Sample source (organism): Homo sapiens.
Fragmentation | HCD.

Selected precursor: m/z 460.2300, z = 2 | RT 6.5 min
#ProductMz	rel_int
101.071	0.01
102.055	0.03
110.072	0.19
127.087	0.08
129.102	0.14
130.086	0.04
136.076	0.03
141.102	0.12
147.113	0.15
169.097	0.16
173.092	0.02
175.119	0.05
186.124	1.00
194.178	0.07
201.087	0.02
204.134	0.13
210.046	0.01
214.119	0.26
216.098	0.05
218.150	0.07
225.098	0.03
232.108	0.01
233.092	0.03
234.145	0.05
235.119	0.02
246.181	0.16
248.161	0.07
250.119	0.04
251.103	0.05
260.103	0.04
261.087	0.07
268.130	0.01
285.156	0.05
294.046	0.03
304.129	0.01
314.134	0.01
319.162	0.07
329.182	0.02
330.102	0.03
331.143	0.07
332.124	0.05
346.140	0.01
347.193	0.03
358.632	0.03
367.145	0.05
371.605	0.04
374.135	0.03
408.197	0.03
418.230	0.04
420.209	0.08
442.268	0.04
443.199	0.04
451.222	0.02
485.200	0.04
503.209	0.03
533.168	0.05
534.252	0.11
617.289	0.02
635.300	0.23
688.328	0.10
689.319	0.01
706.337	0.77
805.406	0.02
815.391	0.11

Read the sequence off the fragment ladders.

With a charge of 2+, the precursor at m/z 460.2300 amounts to 918.445 Da as a neutral molecule.

The y series goes from the C-terminus, and its starting value is water plus a proton (19.018):
y1 147.113: +128.095 = K
y2 204.134: +57.021 = G
y3 319.162: +115.028 = D
y4 420.209: +101.047 = T
y5 534.252: +114.043 = N
y6 635.300: +101.048 = T
y7 706.337: +71.037 = A
y8 805.406: +99.069 = V
From the final y ion to the whole peptide (MH+): 114.05 = N

With a proton (1.007) as the starting point, the b ladder from the N-terminus reads:
b2 214.119: +213.112 = a gap that fits G + R, or N + V (order open)
b3 285.156: +71.037 = A

The peptide NVATNTDGK is the match, with a theoretical mass of 918.441 Da.

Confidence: near certain, 99%
Ions assigned: 147.113: y1 | 204.134: y2 | 319.162: y3 | 420.209: y4 | 534.252: y5 | 635.300: y6 | 706.337: y7 | 805.406: y8 | 214.119: b2 | 285.156: b3 | 129.102: y1-H2O | 130.086: y1-NH3 | 617.289: y6-H2O | 688.328: y7-H2O | 268.130: b3-NH3 | 186.124: a2 | 451.222: precursor-H2O^2 | 173.092: int AT | 216.098: int TN